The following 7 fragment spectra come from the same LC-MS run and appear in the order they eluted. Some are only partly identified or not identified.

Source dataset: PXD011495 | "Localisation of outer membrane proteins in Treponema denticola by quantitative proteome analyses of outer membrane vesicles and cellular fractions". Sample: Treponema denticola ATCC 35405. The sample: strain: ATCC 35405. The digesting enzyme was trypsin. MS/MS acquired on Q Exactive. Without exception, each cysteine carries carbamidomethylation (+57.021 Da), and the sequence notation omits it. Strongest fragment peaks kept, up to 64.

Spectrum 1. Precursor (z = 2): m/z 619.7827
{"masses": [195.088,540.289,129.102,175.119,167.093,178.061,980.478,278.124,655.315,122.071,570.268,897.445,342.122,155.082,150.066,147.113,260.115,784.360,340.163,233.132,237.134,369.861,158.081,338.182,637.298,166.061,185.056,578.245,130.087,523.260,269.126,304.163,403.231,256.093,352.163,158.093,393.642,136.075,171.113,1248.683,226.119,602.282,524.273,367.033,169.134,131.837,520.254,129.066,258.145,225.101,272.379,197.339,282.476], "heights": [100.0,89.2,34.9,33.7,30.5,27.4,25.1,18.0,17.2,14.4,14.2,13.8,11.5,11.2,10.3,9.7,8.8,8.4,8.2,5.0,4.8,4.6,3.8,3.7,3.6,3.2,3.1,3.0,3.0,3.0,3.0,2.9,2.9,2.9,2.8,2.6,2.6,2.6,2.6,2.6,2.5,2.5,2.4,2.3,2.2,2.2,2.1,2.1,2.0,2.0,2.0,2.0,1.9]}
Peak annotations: none made
First choice: unassigned

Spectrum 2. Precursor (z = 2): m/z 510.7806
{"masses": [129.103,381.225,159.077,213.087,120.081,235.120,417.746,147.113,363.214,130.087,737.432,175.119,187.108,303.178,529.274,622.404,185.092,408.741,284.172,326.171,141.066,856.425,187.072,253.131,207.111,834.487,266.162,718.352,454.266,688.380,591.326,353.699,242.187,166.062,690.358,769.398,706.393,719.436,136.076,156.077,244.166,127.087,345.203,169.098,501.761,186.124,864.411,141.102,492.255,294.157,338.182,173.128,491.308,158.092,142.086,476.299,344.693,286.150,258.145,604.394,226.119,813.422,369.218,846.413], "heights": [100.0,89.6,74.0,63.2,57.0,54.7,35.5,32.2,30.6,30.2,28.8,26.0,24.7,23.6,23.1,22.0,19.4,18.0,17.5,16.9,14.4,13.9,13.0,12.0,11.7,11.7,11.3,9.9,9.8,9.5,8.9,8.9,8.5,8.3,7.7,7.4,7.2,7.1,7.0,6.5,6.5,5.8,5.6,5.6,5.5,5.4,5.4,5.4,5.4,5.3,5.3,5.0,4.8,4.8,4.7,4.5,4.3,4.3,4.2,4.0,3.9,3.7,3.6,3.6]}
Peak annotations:
147.11: y1 +K
284.17: y2 +H
381.23: y3 +P
622.40: y5 +LK
737.43: y6 +D
369.22: y6^2
834.49: y7 +P
417.75: y7^2
187.07: b2 +DA
129.10: y1-H2O
130.09: y1-NH3
266.16: y2-H2O
363.21: y3-H2O
491.31: y4-H2O
408.74: y7-H2O^2
856.43: b8-H2O
159.08: a2
326.17: int PDL
454.27: int PDLK
476.30: int LKPH
688.38: int PDLKPH
First choice: DAPDLKPHK
Est. probability: 85%
Chemical formula: C45H73N13O14 | Theoretical neutral mass: 1019.5400 Da | Bond coverage: 6 of 8 | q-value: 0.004 | Species: Treponema denticola
Further peaks fit a co-eluting peptide: FSTRPEQR (2+), giving y1 175.12, y2 303.18, b4 492.26, y4 529.27, b6 718.35, b7 846.41

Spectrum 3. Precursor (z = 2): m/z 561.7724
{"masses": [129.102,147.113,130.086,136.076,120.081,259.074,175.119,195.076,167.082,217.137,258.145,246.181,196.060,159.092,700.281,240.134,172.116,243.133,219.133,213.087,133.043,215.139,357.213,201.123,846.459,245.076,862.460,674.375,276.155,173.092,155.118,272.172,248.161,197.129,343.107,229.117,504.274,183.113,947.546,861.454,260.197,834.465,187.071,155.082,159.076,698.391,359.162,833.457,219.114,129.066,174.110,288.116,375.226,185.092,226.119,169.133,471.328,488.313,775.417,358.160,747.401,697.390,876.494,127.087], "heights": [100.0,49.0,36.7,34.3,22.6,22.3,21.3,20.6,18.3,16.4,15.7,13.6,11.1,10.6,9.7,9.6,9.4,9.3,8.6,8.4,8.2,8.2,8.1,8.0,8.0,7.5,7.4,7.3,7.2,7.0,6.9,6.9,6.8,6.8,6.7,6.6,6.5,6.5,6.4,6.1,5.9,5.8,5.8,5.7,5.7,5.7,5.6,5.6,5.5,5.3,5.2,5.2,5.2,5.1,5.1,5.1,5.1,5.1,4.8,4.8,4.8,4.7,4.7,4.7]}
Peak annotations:
147.11: y1 +K
246.18: y2 +V
375.23: y3 +E
488.31: y4 +I
674.38: y6 +GE
775.42: y7 +T
846.46: y8 +A
129.10: y1-H2O
130.09: y1-NH3
357.21: y3-H2O
213.09: b2-CH4SO
259.07: b2-H2O
First choice: EM[Oxidation]ATGEIEVK
Est. probability: 95%
Chemical formula: C46H79N11O19S | Theoretical neutral mass: 1121.5274 Da | Bond coverage: 7 of 9 | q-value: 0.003 | Species: Treponema denticola

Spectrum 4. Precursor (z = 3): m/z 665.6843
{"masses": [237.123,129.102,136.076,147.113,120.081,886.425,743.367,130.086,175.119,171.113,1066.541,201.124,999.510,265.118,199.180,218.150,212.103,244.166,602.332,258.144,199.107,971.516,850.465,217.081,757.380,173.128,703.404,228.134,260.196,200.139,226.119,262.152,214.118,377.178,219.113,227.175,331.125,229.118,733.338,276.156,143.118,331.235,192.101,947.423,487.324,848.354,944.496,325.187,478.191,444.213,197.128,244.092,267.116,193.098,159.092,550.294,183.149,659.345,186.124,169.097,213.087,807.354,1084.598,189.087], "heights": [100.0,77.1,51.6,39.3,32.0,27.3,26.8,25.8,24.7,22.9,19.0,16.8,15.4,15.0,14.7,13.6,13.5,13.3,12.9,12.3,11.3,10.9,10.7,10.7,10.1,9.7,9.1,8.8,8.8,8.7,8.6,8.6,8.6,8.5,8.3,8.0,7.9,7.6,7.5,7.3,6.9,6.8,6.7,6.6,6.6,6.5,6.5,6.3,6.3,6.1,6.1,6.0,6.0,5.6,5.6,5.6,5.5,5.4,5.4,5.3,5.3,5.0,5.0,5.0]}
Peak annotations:
147.11: y1 +K
276.16: y2 +E
733.34: y6
757.38: y13^2
171.11: b2 +LG
129.10: y1-H2O
130.09: y1-NH3
258.14: y2-H2O
143.12: a2
First choice: LGIPTPNLNKVDVNEDEK
Est. probability: 90%
Chemical formula: C86H143N23O31 | Theoretical neutral mass: 1994.0320 Da | Bond coverage: 5 of 17 | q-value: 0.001 | Species: Treponema denticola

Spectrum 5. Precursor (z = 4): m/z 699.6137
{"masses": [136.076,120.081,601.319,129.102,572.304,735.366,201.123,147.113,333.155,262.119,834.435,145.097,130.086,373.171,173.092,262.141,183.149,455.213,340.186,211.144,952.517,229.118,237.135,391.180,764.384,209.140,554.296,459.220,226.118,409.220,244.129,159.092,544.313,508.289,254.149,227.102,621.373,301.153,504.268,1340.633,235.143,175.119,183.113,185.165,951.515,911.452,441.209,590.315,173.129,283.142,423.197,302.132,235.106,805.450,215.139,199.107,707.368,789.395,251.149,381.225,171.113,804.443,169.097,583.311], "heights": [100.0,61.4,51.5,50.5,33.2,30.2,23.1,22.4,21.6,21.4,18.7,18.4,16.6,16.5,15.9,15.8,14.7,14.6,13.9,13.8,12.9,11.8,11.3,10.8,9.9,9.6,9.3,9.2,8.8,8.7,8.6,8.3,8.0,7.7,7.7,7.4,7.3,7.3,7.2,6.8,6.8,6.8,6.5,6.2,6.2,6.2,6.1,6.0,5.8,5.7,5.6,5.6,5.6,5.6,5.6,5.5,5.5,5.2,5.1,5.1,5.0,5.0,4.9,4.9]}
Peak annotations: none made
First choice: no confident match

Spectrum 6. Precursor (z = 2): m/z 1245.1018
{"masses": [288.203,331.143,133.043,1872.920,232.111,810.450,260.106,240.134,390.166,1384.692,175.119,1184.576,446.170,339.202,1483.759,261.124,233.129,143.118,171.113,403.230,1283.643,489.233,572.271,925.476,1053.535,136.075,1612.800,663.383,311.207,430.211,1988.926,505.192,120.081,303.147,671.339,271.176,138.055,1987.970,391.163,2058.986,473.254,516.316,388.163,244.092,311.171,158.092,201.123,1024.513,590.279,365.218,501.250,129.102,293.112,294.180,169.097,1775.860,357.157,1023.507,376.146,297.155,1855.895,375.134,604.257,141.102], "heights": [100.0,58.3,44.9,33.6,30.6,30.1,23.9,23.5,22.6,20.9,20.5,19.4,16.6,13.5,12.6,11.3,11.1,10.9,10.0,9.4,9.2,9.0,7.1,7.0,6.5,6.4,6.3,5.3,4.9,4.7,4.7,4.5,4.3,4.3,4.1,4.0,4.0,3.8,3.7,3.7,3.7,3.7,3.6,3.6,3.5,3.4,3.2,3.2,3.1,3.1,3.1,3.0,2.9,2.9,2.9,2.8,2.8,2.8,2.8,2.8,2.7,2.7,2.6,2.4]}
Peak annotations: none made
First choice: no reliable match

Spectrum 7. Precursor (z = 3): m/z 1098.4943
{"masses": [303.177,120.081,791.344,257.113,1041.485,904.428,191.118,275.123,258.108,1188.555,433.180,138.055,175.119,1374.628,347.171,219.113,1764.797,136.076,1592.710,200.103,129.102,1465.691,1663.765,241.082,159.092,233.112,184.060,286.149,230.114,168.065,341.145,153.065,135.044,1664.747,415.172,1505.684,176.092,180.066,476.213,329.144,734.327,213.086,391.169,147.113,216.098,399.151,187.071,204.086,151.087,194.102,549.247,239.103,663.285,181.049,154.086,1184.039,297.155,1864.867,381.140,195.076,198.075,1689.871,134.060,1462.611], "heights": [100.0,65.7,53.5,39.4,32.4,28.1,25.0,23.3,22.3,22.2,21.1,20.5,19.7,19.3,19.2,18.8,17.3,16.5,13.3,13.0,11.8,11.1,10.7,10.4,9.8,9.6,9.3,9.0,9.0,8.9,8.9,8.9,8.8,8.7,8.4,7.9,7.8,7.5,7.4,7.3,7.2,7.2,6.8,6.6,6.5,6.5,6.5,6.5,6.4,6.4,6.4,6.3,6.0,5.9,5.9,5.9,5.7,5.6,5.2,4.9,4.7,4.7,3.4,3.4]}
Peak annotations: none made
First choice: none found